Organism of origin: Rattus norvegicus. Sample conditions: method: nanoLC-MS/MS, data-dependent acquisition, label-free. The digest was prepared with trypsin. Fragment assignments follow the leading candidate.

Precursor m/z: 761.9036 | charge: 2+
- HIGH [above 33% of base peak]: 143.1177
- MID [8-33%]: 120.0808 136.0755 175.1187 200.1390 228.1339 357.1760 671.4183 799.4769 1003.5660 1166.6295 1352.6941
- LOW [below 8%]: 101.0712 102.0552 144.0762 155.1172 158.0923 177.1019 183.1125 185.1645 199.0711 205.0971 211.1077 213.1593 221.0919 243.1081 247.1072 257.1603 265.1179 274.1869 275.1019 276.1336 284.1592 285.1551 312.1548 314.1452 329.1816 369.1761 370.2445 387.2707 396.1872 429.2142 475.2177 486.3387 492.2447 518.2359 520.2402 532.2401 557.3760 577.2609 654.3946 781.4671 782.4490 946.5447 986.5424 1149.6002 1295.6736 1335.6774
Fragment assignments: y_1 +R = 175.1187, y_2 +V = 274.1869, y_3 +L = 387.2707, y_4 +V = 486.3387, y_5 +A = 557.3760, y_6 +N = 671.4183, y_7 +Q = 799.4769, y_8 +F = 946.5447, y_9 +G = 1003.5660, y_10 +Y = 1166.6295, y_11 +E = 1295.6736, y_12 +G = 1352.6941, b_2 +[Carbamidomethyl]-LG = 228.1339, b_3 +E = 357.1760, b_4 +Y = 520.2402, b_5 +G = 577.2609, y_1-NH3 = 158.0923, y_2-NH3 = 257.1603, y_3-NH3 = 370.2445, y_6-NH3 = 654.3946, y_7-NH3 = 782.4490, y_9-NH3 = 986.5424, y_10-NH3 = 1149.6002, y_12-NH3 = 1335.6774, a_1 = 143.1177, a_2 = 200.1390, a_3 = 329.1816, a_4 = 492.2447, internal-GF-CO = 177.1019, internal-VL-CO = 185.1645, internal-GF = 205.0971, internal-VL = 213.1593, internal-YG = 221.0919, internal-QN = 243.1081, internal-FQ = 276.1336, internal-NAV = 285.1551, internal-QNA = 314.1452, Imm-Q = 101.0712, Imm-E = 102.0552, Imm-F = 120.0808, Imm-Y = 136.0755
Top candidate: [Carbamidomethyl]-LGEYGFQNAVLVR
Posterior probability: 85%
Mods: carbamidomethylation on the N-terminus
Precursor error: -0.9 ppm
Explained intensity: 90%
Backbone bonds with an ion: 12 of 12
Observed mass: 1521.793 Da